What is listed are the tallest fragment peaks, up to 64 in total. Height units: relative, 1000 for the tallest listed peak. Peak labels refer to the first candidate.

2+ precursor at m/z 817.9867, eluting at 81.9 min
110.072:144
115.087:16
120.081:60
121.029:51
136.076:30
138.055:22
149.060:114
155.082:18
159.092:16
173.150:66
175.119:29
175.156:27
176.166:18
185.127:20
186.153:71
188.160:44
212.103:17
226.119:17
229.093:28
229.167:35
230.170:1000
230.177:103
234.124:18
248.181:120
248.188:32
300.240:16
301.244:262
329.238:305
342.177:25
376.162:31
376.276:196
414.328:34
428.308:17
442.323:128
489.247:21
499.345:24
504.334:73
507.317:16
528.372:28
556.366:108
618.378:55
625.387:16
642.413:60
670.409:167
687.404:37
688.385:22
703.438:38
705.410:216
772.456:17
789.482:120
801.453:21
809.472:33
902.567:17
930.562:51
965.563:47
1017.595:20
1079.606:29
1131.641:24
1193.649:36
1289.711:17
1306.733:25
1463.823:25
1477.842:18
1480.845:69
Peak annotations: 376.276: y(1) +K[+229.1629], 504.334: y(2) +Q, 618.378: y(3) +N, 705.410: y(4) +S, 965.563: y(6) +FI, 1079.606: y(7) +N, 1193.649: y(8) +N, 1306.733: y(9) +L, 329.238: b(1) +[+229.1629]-V, 442.323: b(2) +L, 556.366: b(3) +N, 670.409: b(4) +N, 930.562: b(6) +FI, 1017.595: b(7) +S, 1131.641: b(8) +N, 687.404: y(4)-H2O, 688.385: y(4)-NH3, 1289.711: y(9)-NH3, 301.244: a(1), 414.328: a(2), 528.372: a(3), 642.413: a(4), 902.567: a(6), 809.472: p-NH3++, 229.093: int(NN), 342.177: int(LNN), 376.162: int(NNF), 489.247: int(LNNF), 120.081: F immonium, 230.170: tag ion
Best candidate: [+229.1629]-VLNNFISNQK[+229.1629], probability 0.99
Modifications: a TMT 6/10/11-plex tag on the N-terminus and a TMT 6/10/11-plex tag on K10 | Formula: C68[13C]8H125N17[15N]2O20 | Theoretical neutral mass: 1633.9557 Da | Mass error: +1.9 ppm | Protein match: Proliferation marker protein Ki-67 (MKI67, P46013) | Residues: 736-745 | Organism: Homo sapiens

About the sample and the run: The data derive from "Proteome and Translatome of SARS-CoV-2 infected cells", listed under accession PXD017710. The sample was prepared from Homo sapiens. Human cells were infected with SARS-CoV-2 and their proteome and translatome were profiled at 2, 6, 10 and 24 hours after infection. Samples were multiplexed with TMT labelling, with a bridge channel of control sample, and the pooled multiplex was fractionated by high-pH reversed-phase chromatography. Sample details: run type: fraction series; material: cells; fraction: 8. Protein digestion was performed with trypsin. Measured on Q Exactive HF (HCD).